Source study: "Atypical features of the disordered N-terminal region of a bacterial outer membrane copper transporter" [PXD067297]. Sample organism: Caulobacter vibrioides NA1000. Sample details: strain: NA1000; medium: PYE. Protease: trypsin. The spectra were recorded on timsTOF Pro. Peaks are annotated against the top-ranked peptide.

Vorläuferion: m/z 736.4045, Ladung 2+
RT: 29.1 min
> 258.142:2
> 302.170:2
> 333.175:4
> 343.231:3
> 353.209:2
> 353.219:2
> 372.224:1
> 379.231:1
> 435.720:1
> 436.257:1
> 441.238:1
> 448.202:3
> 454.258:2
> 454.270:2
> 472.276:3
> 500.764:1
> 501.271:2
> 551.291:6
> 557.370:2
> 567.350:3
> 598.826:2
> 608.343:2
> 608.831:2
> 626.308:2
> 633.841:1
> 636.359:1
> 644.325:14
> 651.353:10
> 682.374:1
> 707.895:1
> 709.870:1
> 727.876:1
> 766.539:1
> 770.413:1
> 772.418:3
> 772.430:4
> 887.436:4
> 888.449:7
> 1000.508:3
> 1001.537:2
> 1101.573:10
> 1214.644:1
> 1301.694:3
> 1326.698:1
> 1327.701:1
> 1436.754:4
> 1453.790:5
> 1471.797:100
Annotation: 333.175 -> y3+ +GQ[Deamidated]K | 448.202 -> y4+ +D | 644.325 -> y6+ +PV | 772.418 -> y7+ +K | 887.436 -> y8+ +D | 500.764 -> y9++ +L | 1101.573 -> y10+ +T | 551.291 -> y10++ | 1214.644 -> y11+ +L | 1301.694 -> y12+ +S | 651.353 -> y12++ | 707.895 -> y13++ +I | 258.142 -> b3+ +GIS | 472.276 -> b5+ +LT | 598.826 -> b12++ | 626.308 -> y6-H2O+ | 435.720 -> y8-NH3++ | 353.219 -> b4-H2O+ | 454.270 -> b5-H2O+ | 567.350 -> b6-H2O+ | 682.374 -> b7-H2O+ | 1471.797 -> precursor+ | 302.170 -> int. SLT
Assignment: GISLTLDKPVDGQ[Deamidated]K - secure
Modifications: deamidation on Q13; Elemental formula: C64H110N16O23; Calculated mass: 1470.7930 Da; Error: +1.0 ppm; Intensity explained: 77%; Cleavages seen: 11 of 13; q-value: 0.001; Source protein: Low-affinity zinc transport protein (CCNA_00323, A0A0H3C3B1); Position in protein: 272-285; Measured neutral mass: 1470.794 Da